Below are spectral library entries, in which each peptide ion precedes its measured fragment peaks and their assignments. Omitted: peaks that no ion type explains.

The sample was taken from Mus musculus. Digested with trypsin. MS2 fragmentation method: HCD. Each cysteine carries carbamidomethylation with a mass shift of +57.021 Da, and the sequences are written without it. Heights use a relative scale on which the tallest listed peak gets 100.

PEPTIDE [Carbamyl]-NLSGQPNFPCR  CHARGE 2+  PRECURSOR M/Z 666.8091
(101.071,4) <imm(Q)>
(120.081,1) <imm(F)>
(130.061,2) <a1>
(145.061,4) <int(SG)>
(158.056,46) <b1>
(173.128,5) <int(LS-CO)>
(175.119,9) <y1>
(183.113,3) <int(LS-H2O)>
(186.087,1) <int(GQ)>
(201.123,7) <int(LS)>
(212.103,6) <int(PN)>
(226.119,4) <int(QP)>
(243.145,7) <a2>
(258.090,3) <int(PC)>
(271.140,28) <b2>
(273.120,4) <int(SGQ)>
(340.161,3) <b3-H2O>
(341.145,4) <b3-NH3>
(358.172,8) <b3>
(359.171,4) <int(PNF)>
(386.203,4) <int(LSGQ)>
(395.686,2) <y6^2+>
(397.183,6) <b4-H2O>
(415.175,10) <y3-NH3>
(432.202,28) <y3>
(562.243,1) <y4-NH3>
(579.272,7) <y4>
(693.315,5) <y5>
(773.339,5) <y6-NH3>
(790.366,100) <y6>
(901.398,3) <y7-NH3>
(918.424,5) <y7>
(958.415,3) <y8-NH3>
(975.447,29) <y8>
(1045.454,3) <y9-NH3>
(1062.479,32) <y9>
(1175.561,3) <y10>
Confidence: 90%

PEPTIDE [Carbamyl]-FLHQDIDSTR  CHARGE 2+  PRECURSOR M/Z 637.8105
(101.072,3) <imm(Q)>
(110.072,100) <imm(H)>
(120.081,31) <imm(F)>
(158.093,4) <y1-NH3>
(163.087,24) <a1>
(175.119,18) <y1>
(191.082,25) <b1>
(223.156,3) <int(LH-CO)>
(251.151,17) <int(LH)>
(266.125,16) <int(HQ)>
(363.199,42) <y3>
(381.151,3) <int(HQD)>
(408.695,2) <y7-H2O^2+>
(441.224,10) <b3>
(478.227,9) <y4>
(486.231,76) <y8^2+>
(494.236,3) <int(LHQD)>
(542.774,7) <y9^2+>
(569.284,3) <b4>
(591.309,34) <y5>
(629.296,3) <prec-NH3^2+>
(629.796,4) <prec-NH3^2+ isotope>
(706.336,61) <y6>
(816.386,13) <y7-H2O>
(817.368,22) <y7-NH3>
(834.396,91) <y7>
(971.454,56) <y8>
(1084.540,3) <y9>
Confidence: 85%